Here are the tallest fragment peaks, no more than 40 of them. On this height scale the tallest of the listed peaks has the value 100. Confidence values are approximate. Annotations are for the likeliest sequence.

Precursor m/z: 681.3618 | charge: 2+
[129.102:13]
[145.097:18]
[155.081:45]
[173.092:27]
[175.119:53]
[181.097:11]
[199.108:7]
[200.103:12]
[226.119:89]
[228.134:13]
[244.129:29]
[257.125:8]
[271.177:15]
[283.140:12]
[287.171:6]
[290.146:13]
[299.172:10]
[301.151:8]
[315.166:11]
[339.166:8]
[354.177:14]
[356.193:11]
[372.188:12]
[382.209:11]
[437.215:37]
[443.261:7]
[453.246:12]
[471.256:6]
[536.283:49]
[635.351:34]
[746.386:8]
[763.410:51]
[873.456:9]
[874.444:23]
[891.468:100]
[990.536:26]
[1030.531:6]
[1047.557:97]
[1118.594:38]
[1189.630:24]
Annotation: a2 (145.097); b2-H2O (155.081); b2 (173.092); y1 (175.119); internal-AAG (200.103); b3-H2O (226.119); internal-VQ (228.134); b3 (244.129); internal-QQ (257.125); a4 (287.171); y2 (290.146); internal-AAGV (299.172); internal-TAAG (301.151); b4 (315.166); b5-H2O (354.177); internal-VQQ (356.193); b5 (372.188); y6++ (382.209); y3 (437.215); a6 (443.261); b6-H2O (453.246); b6 (471.256); y4 (536.283); y5 (635.351); y6-NH3 (746.386); y6 (763.410); y7-H2O (873.456); y7-NH3 (874.444); y7 (891.468); y8 (990.536); y9-NH3 (1030.531); y9 (1047.557); y10 (1118.594); y11 (1189.630)
Best match: ATAAGVQQVVFDR
Est. probability: 0.99
Modified residues: none
Molecular formula: C59H96N18O19
Calculated monoisotopic mass: 1360.7099 Da
Precursor mass error: -0.6 ppm
Explained intensity: 93%
Bond coverage: 11 of 12
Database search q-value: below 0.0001
Taxon: Prevotella intermedia
Precursor neutral mass: 1360.709 Da

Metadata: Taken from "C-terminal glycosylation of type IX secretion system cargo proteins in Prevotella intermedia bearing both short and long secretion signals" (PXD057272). Source organism: Prevotella intermedia ATCC 25611 = DSM 20706. The sample: strain: ATCC 25611; medium: brain-heart infusion and tryptic soy broth with hemin, vitamin K and cysteine; time: 24 h growth. The digesting enzyme was trypsin. Instrument used: Orbitrap Fusion Lumos.